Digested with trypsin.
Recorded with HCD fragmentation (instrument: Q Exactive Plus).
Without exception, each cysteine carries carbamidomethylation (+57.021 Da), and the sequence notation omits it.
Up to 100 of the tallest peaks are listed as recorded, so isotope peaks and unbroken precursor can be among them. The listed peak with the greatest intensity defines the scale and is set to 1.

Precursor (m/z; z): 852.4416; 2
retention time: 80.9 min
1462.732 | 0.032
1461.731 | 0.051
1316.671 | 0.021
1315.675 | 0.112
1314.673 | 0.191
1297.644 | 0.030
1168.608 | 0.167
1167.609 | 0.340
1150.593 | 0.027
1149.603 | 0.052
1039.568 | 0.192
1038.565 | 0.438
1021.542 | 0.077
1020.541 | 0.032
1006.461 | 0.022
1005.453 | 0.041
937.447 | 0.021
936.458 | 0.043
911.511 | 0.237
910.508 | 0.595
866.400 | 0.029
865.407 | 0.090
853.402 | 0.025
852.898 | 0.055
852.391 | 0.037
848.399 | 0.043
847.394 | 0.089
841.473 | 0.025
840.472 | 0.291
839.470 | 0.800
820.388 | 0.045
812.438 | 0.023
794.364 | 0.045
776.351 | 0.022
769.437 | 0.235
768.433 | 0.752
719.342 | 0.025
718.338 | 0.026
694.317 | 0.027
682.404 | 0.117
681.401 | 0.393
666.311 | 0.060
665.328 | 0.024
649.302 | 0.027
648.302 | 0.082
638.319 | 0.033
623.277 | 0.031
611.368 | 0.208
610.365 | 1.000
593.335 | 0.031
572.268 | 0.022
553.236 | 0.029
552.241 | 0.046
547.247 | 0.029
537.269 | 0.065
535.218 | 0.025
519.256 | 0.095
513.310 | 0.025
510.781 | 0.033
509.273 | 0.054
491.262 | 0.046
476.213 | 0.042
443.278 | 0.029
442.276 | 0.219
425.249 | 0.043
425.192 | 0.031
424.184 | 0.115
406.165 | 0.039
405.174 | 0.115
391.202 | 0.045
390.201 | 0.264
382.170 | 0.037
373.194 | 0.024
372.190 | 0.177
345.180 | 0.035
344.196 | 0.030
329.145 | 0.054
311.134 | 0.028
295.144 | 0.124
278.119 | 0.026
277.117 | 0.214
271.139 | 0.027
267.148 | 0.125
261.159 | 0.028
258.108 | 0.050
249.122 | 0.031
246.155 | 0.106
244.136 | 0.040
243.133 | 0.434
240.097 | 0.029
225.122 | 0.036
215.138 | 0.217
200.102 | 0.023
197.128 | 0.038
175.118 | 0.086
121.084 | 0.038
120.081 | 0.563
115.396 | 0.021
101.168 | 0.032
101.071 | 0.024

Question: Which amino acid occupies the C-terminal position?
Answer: R, arginine.

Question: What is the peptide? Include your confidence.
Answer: ELFFEQAASAPAPVAR
Match confidence: 99%

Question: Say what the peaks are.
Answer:
- imm. Q, 101.07
- imm. F, 120.08
- imm. F 13C, 121.08
- y1, 175.12
- int. PV, 197.13
- int. QA, 200.10
- a2, 215.14
- b2-H2O, 225.12
- int. EQ-H2O, 240.10
- b2, 243.13
- b2 13C, 244.14
- y2, 246.16
- int. FE-CO, 249.12
- int. EQ, 258.11
- int. LF, 261.16
- int. FF-CO, 267.15
- int. QAA, 271.14
- int. FE, 277.12
- int. FE 13C, 278.12
- int. FF, 295.14
- int. EQA-H2O, 311.13
- int. EQA, 329.15
- b3-H2O, 372.19
- b3-H2O 13C, 373.19
- b3, 390.20
- b3 13C, 391.20
- int. FEQ, 405.17
- int. FFE, 424.18
- y4-NH3, 425.25
- y4, 442.28
- y4 13C, 443.28
- int. FEQA, 476.21
- a4, 509.27
- y11-H2O++, 510.78
- y5, 513.31
- b4-H2O, 519.26
- b4, 537.27
- int. FFEQ, 552.24
- y6-NH3, 593.34
- y6, 610.37
- y6 13C, 611.37
- a5, 638.32
- b5-H2O, 648.30
- b5-H2O 13C, 649.30
- b5, 666.31
- y7, 681.40
- y7 13C, 682.40
- y8, 768.43
- y8 13C, 769.44
- b6, 794.36
- y9, 839.47
- y9 13C, 840.47
- y9 13C2, 841.47
- b7-H2O, 847.39
- b7-H2O 13C, 848.40
- b7, 865.41
- y10, 910.51
- y10 13C, 911.51
- y11-NH3, 1021.54
- y11, 1038.57
- y11 13C, 1039.57
- y12-H2O, 1149.60
- y12, 1167.61
- y12 13C, 1168.61
- y13-NH3, 1297.64
- y13, 1314.67
- y13 13C, 1315.68
- y13 13C2, 1316.67
- y14, 1461.73
- y14 13C, 1462.73

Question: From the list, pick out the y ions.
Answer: y1, y2, y4, y5, y6, y7, y8, y9, y10, y11, y12, y13 and y14.

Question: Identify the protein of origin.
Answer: Arf-GAP domain-containing protein (AXG93_2515s1440, A0A176W7T4), residues 183 to 198.

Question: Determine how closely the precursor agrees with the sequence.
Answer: Theory gives m/z 852.4412; the error is then +0.5 ppm.